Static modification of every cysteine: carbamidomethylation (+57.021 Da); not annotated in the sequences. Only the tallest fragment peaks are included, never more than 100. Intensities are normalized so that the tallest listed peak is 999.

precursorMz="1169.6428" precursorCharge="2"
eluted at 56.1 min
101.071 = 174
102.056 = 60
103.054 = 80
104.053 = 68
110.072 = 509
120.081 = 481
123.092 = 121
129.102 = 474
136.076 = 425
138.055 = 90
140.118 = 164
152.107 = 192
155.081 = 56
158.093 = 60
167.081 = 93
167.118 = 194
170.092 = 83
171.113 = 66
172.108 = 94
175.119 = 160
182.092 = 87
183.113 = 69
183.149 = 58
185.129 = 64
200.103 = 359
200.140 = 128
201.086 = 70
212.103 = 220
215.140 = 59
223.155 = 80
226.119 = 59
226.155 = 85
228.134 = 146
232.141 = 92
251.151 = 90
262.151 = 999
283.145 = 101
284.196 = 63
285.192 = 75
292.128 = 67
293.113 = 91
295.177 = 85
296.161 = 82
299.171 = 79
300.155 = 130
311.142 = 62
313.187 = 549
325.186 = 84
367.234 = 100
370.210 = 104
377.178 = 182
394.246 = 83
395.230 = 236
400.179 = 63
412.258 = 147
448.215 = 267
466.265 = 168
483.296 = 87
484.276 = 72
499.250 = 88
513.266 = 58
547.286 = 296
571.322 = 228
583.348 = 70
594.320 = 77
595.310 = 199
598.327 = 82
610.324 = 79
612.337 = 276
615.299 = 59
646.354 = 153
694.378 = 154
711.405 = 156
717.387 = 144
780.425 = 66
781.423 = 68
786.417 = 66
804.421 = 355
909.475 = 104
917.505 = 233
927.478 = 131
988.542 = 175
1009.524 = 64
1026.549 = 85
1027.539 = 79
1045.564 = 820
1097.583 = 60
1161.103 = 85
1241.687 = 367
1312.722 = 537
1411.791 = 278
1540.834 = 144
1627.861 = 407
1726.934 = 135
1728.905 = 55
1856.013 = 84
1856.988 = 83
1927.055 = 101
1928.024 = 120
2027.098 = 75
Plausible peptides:
1. QAIVAEVSEVAK[Crotonyl]GALSAVVADSR: 90%
Molecular formula: C101H172N28O35; Precursor error: +7.3 ppm; Explained intensity: 62%; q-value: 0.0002
Fragment matches: y2 = 262.151, y11 = 1045.564, b3 = 313.187, y13 = 1312.722, y16 = 1627.861, y12 = 1241.687, b2 = 200.103, y8 = 804.421, y5 = 547.286, y14 = 1411.791, b6 = 612.337, y4 = 448.215, b4-NH3 = 395.230, y9 = 917.505, b6-NH3 = 595.310, y3 = 377.178, y10 = 988.542, a1 = 101.071, b5-NH3 = 466.265, y1 = 175.119, b7 = 711.405, b7-NH3 = 694.378, y6 = 646.354, b4 = 412.258, y15 = 1540.834, y7 = 717.387, y17 = 1726.934, b9 = 927.478, internal VAE = 300.155, b9-H2O = 909.475, internal VAK[Crotonyl] = 367.234, a2 = 172.108, b2-H2O = 182.092, b5 = 483.296, b3-H2O = 295.177, b10 = 1026.549, internal AK[Crotonyl]G = 325.186, b4-H2O = 394.246, b3-NH3 = 296.161, b6-H2O = 594.320, a3 = 285.192, internal AE = 201.086, y8-H2O = 786.417, b8-H2O = 780.425, internal VA = 171.113, b10-NH3 = 1009.524, internal AI = 185.129, internal AIV = 284.196, immonium E = 102.056, y1-NH3 = 158.093, b11 = 1097.583

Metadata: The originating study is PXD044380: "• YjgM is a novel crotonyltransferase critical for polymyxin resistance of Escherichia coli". The sample is from Escherichia coli. Experimental condition: material: whole-cell protein; genotype: wild type; extract: crotonyl-lysine peptide enrichment. The protease here was trypsin. Recorded with HCD fragmentation (instrument: Q Exactive).